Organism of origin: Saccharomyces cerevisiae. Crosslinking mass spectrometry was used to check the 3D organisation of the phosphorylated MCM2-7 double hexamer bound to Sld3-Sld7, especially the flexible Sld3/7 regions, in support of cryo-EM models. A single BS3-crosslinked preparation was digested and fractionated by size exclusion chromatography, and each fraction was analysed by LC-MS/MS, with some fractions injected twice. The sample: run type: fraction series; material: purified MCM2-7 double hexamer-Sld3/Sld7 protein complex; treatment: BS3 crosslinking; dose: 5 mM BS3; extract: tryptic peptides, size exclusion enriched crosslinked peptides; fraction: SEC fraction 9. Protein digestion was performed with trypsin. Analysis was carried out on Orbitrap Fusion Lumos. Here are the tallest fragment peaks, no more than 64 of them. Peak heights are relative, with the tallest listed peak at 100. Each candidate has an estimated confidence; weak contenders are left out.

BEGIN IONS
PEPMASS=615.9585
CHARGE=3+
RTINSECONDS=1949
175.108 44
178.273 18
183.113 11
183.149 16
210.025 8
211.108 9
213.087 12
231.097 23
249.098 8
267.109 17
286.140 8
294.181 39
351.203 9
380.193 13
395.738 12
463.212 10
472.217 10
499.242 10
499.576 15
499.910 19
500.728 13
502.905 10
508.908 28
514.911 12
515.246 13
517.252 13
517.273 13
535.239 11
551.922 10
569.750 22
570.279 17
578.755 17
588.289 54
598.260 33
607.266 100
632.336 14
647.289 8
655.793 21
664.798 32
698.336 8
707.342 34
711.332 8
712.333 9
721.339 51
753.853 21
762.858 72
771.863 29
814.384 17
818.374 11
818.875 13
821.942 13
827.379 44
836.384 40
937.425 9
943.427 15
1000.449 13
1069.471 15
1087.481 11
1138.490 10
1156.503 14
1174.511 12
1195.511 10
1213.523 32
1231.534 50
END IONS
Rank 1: EHLHAPEEGSSGPLTEVG
P(correct): 99%
Elemental formula: C78H120N22O30; Cleavages seen: 14 of 17; Species: Saccharomyces cerevisiae; Precursor neutral mass: 1844.854 Da; Peptide ends: one end was not made by the enzyme; Residues whose order the peaks leave open: E1-H2, P6-E7, V17-G18
Marked peaks: y2 (175.108) | b2 (267.109) | b3 (380.193) | b4 (517.252) | b5 (588.289) | b7 (814.384) | b8 (943.427) | b8^2 (472.217) | b9 (1000.449) | b9^2 (500.728) | b10 (1087.481) | b11 (1174.511) | b12 (1231.534) | b13^2 (664.798) | b14^2 (721.339) | b15^2 (771.863) | b16^2 (836.384) | y3-18 (286.140) | b2-18 (249.098) | b4-18 (499.242) | b5-18 (570.279) | b8-18^2 (463.212) | b10-18 (1069.471) | b10-18^2 (535.239) | b11-18 (1156.503) | b11-18^2 (578.755) | b12-18 (1213.523) | b12-18^2 (607.266) | b13-18^2 (655.793) | b14-18^2 (712.333) | b15-18^2 (762.858) | b16-18^2 (827.379) | int. TE-18 (213.087) | int. TE (231.097)